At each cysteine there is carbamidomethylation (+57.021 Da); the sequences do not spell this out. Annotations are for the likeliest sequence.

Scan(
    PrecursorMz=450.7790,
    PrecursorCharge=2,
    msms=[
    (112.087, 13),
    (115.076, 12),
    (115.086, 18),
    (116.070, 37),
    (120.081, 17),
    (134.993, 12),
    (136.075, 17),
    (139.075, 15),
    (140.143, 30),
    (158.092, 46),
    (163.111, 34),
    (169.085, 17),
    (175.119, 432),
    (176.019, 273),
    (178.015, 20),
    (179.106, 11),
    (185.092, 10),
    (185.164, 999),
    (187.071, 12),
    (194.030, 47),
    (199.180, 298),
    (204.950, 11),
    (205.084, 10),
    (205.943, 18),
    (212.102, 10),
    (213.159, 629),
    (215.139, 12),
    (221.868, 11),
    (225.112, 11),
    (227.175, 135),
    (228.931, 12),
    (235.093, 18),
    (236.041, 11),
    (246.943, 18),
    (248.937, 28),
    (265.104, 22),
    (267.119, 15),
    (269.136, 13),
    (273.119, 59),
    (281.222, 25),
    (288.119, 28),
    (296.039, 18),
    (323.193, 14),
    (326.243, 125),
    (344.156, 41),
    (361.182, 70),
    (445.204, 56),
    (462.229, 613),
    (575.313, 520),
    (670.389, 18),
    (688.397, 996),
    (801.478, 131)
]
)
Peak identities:
m/z 175.12: y1+
m/z 361.18: y3+
m/z 462.23: y4+
m/z 575.31: y5+
m/z 688.40: y6+
m/z 801.48: y7+
m/z 213.16: b2+
m/z 326.24: b3+
m/z 158.09: y1-NH3+
m/z 273.12: y2-NH3+
m/z 344.16: y3-NH3+
m/z 445.20: y4-NH3+
m/z 670.39: y6-H2O+
m/z 185.16: a2+
m/z 187.07: internal AD
m/z 199.18: internal LL-CO
m/z 215.14: internal IT
m/z 227.18: internal LL
m/z 288.12: internal TAD
m/z 112.09: immonium R-NH3
Candidates: {"VLLITADR": "99%"}
Molecular formula: C40H73N11O12
Calculated mass: 899.5440 Da
Precursor error: -0.6 ppm
Share of listed intensity explained: 86%
Backbone bonds with an ion: 6 of 7
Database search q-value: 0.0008
Source protein: Large ribosomal subunit protein uL4 (rplD, Q31L08)
Position in protein: 154-161
Taxon: Synechococcus elongatus
Order taken from the database: A6-D7

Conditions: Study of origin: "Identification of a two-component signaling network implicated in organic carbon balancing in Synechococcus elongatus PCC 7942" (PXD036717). Taxonomy: Synechococcus elongatus PCC 7942 = FACHB-805. Conditions of this sample: strain: PCC 7942; material: cells; genotype: sucrose export strain (CscB-SPS); extract: streptavidin-enriched biotinylated proteins; comparison: ManS-APEX2 bait versus parent strain without fusion. Proteolytic enzyme: trypsin. Analysis was carried out on Q Exactive. Multiply charged fragments may be listed at their singly charged m/z, since the data were charge-deconvoluted.